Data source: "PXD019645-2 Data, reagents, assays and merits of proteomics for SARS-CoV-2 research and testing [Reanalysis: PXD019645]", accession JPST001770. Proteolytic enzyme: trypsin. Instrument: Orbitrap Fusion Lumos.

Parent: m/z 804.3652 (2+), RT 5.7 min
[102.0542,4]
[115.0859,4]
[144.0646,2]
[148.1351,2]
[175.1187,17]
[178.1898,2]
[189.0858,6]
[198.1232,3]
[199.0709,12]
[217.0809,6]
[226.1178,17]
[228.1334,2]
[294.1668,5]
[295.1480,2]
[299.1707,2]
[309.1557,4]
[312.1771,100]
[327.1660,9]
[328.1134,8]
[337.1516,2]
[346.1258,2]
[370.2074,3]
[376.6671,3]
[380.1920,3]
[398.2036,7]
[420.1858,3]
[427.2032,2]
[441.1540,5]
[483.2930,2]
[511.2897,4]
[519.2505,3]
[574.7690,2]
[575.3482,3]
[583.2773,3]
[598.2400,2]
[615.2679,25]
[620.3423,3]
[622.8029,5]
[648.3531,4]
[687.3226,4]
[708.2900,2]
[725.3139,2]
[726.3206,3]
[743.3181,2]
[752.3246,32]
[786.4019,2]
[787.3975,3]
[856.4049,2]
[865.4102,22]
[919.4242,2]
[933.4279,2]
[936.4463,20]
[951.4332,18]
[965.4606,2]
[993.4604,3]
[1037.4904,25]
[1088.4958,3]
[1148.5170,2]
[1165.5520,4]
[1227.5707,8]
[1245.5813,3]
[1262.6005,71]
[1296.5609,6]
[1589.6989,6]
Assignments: immonium E = 102.0542 | y1 = 175.1187 | a2 = 189.0858 | PQ-28 internal = 198.1232 | b2-18 = 199.0709 | b2 = 217.0809 | PQ internal = 226.1178 | y2-18 = 294.1668 | y2-17 = 295.1480 | PQT-18 internal = 309.1557 | y2 = 312.1771 | PQT internal = 327.1660 | b3-18 = 328.1134 | b3 = 346.1258 | PQTA internal = 398.2036 | y3 = 427.2032 | HGMD internal = 441.1540 | PQTAL internal = 511.2897 | y9^2+ = 519.2505 | y10-17^2+ = 574.7690 | y10^2+ = 583.2773 | y5-17 = 598.2400 | y5 = 615.2679 | y11-18^2+ = 622.8029 | y12-18^2+ = 687.3226 | b7-18 = 725.3139 | b7 = 743.3181 | y6 = 752.3246 | b8 = 856.4049 | y7 = 865.4102 | y8-17 = 919.4242 | y8 = 936.4463 | a9 = 965.4606 | b9 = 993.4604 | y9 = 1037.4904 | y10-17 = 1148.5170 | y10 = 1165.5520 | y11-17 = 1245.5813 | y11 = 1262.6005 | b12 = 1296.5609
Peptide call: DTEPQTALHGMDHR
Probability: 0.99
PTMs: none
Molecular formula: C65H102N22O24S
Calculated mass: 1606.7158 Da
Mass error: +0.0 ppm
Intensity explained: 84%
Backbone bonds with an ion: 11 of 13
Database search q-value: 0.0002
Precursor neutral mass: 1606.716 Da
Order taken from the database: D1-T2, G10-M11